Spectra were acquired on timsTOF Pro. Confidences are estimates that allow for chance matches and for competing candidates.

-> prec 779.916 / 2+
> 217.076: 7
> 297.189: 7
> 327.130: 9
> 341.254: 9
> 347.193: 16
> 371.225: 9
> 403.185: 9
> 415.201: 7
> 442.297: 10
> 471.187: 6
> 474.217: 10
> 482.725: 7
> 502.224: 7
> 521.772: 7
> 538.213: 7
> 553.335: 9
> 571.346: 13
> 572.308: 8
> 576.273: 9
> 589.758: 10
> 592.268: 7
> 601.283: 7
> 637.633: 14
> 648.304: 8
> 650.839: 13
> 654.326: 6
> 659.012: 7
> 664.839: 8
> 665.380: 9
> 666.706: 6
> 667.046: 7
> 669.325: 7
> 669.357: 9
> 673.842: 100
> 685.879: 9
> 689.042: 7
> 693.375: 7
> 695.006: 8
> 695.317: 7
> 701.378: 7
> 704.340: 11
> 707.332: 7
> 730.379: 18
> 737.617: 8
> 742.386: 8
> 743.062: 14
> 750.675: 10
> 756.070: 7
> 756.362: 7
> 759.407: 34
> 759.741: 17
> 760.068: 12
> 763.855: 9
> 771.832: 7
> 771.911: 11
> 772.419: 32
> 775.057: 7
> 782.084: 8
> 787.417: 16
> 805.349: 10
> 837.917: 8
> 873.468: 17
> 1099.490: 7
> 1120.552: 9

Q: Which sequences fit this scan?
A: VIKTEDTPTGAVAEK (99%)

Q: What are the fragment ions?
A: 341.25 is b3 | 347.19 is y3 | 442.30 is b4 | 474.22 is internal-KTED | 521.77 is b10++ | 553.34 is b5-H2O | 571.35 is b5 | 601.28 is y12-NH3++ | 664.84 is y13-H2O++ | 669.36 is b6-NH3 | 673.84 is y13++ | 730.38 is y14++ | 772.42 is y8 | 787.42 is b7 | 873.47 is y9

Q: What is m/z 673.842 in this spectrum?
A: What appears at m/z 673.842 is y13++, namely the last 13 residues (KTEDTPTGAVAEK), charge 2+.

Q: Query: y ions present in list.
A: y3, y8, y9, y13 and y14.

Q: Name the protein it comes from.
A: Late embryogenesis abundant protein At3g53040-like (LOC101494467, A0A1S2Y0W2, Cicer arietinum), residues 238 to 252.